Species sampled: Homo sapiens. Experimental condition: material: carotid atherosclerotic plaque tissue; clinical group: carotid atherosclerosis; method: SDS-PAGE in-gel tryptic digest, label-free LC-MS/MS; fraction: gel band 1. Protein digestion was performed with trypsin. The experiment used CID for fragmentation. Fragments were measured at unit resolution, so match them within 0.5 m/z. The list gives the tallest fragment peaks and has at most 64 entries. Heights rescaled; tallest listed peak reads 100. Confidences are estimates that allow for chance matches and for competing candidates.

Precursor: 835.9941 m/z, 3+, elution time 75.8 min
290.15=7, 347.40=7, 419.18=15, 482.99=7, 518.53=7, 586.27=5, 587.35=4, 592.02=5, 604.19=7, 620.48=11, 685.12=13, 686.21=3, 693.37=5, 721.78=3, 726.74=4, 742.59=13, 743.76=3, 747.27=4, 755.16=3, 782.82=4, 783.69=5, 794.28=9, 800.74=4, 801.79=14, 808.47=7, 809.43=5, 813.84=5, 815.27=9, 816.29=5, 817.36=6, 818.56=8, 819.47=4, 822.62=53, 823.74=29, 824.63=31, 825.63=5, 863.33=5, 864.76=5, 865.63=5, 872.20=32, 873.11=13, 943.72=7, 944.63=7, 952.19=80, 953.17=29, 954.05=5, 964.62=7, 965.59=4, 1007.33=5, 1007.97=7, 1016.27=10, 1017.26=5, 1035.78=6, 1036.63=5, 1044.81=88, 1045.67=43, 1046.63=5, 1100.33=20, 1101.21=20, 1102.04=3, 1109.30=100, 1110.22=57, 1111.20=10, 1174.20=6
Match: C(cam)EEGQC(cam)VC(cam)DEGFAGVDC(pam)SEKR (0.70)
Neutral mass: 2504.960 Da
What each peak is: {"b2": 290.15, "b3": 419.18, "b5-H2O": 586.27, "y10++": 592.02, "b5": 604.19, "y11++": 620.48, "y12++": 685.12, "y5": 693.37, "y13++": 742.59, "b6-NH3": 747.27, "y6": 808.47, "y14++": 822.62, "b7": 863.33, "y15++": 872.20, "y16++": 952.19, "y8": 964.62, "y8 iso1": 965.59, "y17++": 1016.27, "y18++": 1044.81, "y19-H2O++ or y19-NH3++": 1100.33, "y19++": 1109.30}